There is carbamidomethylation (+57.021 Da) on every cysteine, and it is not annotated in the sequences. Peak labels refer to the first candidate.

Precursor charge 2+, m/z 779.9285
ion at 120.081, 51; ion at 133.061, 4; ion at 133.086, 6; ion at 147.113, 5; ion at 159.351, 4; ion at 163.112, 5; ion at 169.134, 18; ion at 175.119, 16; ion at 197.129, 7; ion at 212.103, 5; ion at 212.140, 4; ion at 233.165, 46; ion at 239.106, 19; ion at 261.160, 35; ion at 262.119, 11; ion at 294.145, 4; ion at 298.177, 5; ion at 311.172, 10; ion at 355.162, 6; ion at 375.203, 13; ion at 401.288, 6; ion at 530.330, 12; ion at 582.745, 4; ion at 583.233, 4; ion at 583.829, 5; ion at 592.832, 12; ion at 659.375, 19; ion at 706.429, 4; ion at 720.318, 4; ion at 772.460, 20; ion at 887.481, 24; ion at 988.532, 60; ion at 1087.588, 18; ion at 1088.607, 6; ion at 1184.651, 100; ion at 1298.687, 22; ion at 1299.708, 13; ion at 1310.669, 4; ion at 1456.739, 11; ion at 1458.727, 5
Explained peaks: 175.119 = y1; 401.288 = y3; 530.330 = y4; 659.375 = y5; 772.460 = y6; 887.481 = y7; 988.532 = y8; 1087.588 = y9; 1184.651 = y10; 592.832 = y10++; 1298.687 = y11; 261.160 = b2; 375.203 = b3; 583.829 = y10-H2O++; 233.165 = a2; 169.134 = internal PV-CO; 197.129 = internal PV; 212.103 = internal NP; 262.119 = internal FN; 298.177 = internal PVT; 311.172 = internal NPV; 120.081 = imm(F)
Proposed peptide: LFNPVTDIEEIIR [99%]
Modified residues: none | Intensity explained: 82% | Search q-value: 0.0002 | Protein: Mitochondrial adenyl nucleotide antiporter SLC25A24 (SLC25A24, Q6NUK1) | Termini: one end was not made by the enzyme | Stretches of unproven order: L1-F2

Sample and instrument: The sample was prepared from Homo sapiens. Experimental condition: strain: SMS-CTR; material: rhabdomyosarcoma cell line; genotype: HRAS Q61K mutant; extract: multiplexed kinase inhibitor bead enrichment. Cleaved with trypsin. Spectra were recorded on Q Exactive HF using HCD fragmentation.